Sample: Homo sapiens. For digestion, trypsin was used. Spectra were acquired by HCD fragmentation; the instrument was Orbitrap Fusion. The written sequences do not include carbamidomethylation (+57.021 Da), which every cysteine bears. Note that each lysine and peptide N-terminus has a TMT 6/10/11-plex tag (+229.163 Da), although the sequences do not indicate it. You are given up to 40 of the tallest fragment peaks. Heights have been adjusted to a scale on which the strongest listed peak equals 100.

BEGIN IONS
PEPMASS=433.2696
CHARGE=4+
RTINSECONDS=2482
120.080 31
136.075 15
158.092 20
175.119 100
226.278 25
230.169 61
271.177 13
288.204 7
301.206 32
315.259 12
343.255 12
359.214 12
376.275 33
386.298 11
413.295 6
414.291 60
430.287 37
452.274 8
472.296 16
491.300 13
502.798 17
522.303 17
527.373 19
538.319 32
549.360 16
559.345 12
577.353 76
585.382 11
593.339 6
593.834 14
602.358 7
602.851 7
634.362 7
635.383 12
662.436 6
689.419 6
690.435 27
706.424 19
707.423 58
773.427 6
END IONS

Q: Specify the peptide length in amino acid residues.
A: Length: 11 residues.

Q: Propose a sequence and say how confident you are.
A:
#1 AILQATLREEK [almost certain]

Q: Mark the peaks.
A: precursor^3 577.353, tag ion 230.169, b2 414.291, y1 376.275, b1 301.206, y7^2 538.319, y10-18^2 706.424, b3 527.373, y6^2 502.798, y8-17^2 593.834, y7^3 359.214, a2 386.298, y5^2 452.274, y3 634.362, y8-18^2 593.339, y4-17 773.427

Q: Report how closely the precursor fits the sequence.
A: The m/z calculates to 433.2699, so the error is -0.6 ppm.